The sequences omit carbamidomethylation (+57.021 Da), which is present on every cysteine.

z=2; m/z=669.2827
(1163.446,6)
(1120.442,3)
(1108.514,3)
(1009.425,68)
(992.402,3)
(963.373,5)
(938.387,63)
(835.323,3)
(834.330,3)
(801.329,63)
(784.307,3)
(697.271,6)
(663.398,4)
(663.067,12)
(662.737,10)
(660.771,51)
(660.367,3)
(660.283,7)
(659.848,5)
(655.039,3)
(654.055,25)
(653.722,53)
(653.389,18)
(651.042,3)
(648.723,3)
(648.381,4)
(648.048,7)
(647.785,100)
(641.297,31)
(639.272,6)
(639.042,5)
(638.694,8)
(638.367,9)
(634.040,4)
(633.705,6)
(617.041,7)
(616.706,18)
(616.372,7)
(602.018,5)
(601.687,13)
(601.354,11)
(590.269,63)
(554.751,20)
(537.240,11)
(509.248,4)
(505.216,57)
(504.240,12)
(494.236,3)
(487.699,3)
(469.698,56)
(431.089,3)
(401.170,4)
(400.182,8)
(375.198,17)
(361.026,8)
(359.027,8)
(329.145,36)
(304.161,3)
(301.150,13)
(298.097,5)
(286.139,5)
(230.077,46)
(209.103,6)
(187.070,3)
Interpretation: (+43.01)-DAVAHCHEAER
How sure: 99%
PTMs: carbamylation on the N-terminus
Calculated mass: 1336.5578 Da
Precursor error: -5.2 ppm
Neutral mass: 1336.551 Da
Annotated peaks: 209.103 -> int(AH); 230.077 -> b2; 298.097 -> int(HC); 301.150 -> a3; 304.161 -> y2; 329.145 -> b3; 375.198 -> y3; 400.182 -> b4; 401.170 -> y6²⁺; 469.698 -> y7²⁺; 504.240 -> y4; 505.216 -> y8²⁺; 509.248 -> a5; 537.240 -> b5; 554.751 -> y9²⁺; 590.269 -> y10²⁺; 641.297 -> y5; 660.283 -> prec-H2O²⁺; 660.771 -> prec-NH3²⁺; 697.271 -> b6; 784.307 -> y6-NH3; 801.329 -> y6; 834.330 -> b7; 938.387 -> y7; 963.373 -> b8; 992.402 -> y8-NH3; 1009.425 -> y8; 1163.446 -> b10

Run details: The material is from Homo sapiens. Experimental condition: strain: BT-474; material: cultured breast cancer cells; extract: full proteome, hydrophilic strong anion exchange fractionation; fraction: 13. For digestion, trypsin was used. Fragmentation type: HCD.